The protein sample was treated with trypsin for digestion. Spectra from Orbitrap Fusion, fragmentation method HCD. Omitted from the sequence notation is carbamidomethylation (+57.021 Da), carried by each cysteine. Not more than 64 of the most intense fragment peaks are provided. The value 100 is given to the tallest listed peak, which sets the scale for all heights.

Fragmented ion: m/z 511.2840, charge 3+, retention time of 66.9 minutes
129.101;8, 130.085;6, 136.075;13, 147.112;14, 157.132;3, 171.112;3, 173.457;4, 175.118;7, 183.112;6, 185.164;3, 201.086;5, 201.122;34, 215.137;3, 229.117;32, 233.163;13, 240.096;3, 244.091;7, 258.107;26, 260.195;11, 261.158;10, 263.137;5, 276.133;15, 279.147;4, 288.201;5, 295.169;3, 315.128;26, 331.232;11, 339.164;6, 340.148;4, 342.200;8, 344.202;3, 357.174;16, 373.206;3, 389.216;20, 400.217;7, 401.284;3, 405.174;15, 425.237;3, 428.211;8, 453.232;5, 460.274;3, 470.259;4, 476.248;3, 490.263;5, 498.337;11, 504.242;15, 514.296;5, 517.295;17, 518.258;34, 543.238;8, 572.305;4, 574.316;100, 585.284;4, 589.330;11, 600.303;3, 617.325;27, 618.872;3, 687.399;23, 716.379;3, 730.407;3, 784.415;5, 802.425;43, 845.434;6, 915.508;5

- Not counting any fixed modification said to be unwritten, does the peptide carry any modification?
  None to report.

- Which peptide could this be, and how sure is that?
  IFQEVIDLGGEAIK, 99%

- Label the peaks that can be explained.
  * 129.101 = y1-H2O
* 130.085 = y1-NH3
* 147.112 = y1
* 171.112 = internal LG
* 201.086 = internal EA
* 201.122 = internal EV-CO
* 229.117 = internal EV
* 233.163 = a2
* 240.096 = internal QE-H2O
* 244.091 = internal GGE
* 258.107 = internal QE
* 260.195 = y2
* 261.158 = b2
* 276.133 = internal FQ
* 279.147 = y6-NH3++
* 315.128 = internal GGEA
* 331.232 = y3
* 339.164 = internal QEV-H2O
* 342.200 = internal EVI
* 344.202 = y7++
* 357.174 = internal QEV
* 389.216 = b3
* 405.174 = internal FQE
* 460.274 = y4
* 470.259 = internal QEVI
* 490.263 = a4
* 504.242 = internal FQEV
* 517.295 = y5
* 518.258 = b4
* 574.316 = y6
* 589.330 = a5
* 600.303 = b5-NH3
* 617.325 = b5
* 687.399 = y7
* 730.407 = b6
* 784.415 = y8-H2O
* 802.425 = y8
* 845.434 = b7
* 915.508 = y9

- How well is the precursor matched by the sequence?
  With a calculated m/z of 511.2837, the error comes to +0.5 ppm.